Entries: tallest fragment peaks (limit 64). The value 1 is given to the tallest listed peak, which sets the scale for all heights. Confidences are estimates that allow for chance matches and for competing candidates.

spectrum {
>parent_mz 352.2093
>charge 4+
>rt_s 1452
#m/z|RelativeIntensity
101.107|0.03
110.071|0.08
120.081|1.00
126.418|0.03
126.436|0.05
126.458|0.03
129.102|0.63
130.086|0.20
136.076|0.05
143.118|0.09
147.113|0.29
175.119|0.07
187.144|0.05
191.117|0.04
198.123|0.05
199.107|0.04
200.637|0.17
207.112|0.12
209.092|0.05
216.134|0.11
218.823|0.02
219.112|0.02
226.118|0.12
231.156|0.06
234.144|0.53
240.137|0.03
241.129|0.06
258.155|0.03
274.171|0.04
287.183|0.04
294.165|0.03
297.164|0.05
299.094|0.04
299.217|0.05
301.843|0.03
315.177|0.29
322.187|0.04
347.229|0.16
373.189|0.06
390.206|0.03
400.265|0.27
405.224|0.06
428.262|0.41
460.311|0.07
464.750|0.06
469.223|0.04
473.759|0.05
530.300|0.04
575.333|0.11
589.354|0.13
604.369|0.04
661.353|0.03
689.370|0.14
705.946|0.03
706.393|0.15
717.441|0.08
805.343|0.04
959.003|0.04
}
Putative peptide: TRGLFNKELISK (prob. 99%)
Modifications: none; Mass error: -0.6 ppm; Cleavages seen: 10 of 11; Order not fixed by the main ion series: T1-R2
Fragment ions: 147.113 is y1; 234.144 is y2; 347.229 is y3; 460.311 is y4; 589.354 is y5; 717.441 is y6; 258.155 is b2; 315.177 is b3; 428.262 is b4; 575.333 is b5; 689.370 is b6; 473.759 is b8++; 530.300 is b9++; 129.102 is y1-H2O; 130.086 is y1-NH3; 216.134 is y2-H2O; 241.129 is b2-NH3; 297.164 is b3-H2O; 464.750 is b8-H2O++; 287.183 is a3; 400.265 is a4; 101.107 is Imm-K; 120.081 is Imm-F

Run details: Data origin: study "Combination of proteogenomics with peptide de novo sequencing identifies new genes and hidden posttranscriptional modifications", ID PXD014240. Species of origin: Sordaria macrospora. Conditions of this sample: strain: R19027 (wild type); genotype: wild type; genome: PRJNA391581; material: mycelium; time: 7 days; medium: BMM liquid medium; method: trypsin digestion, pH 8. Proteolysis was carried out with trypsin.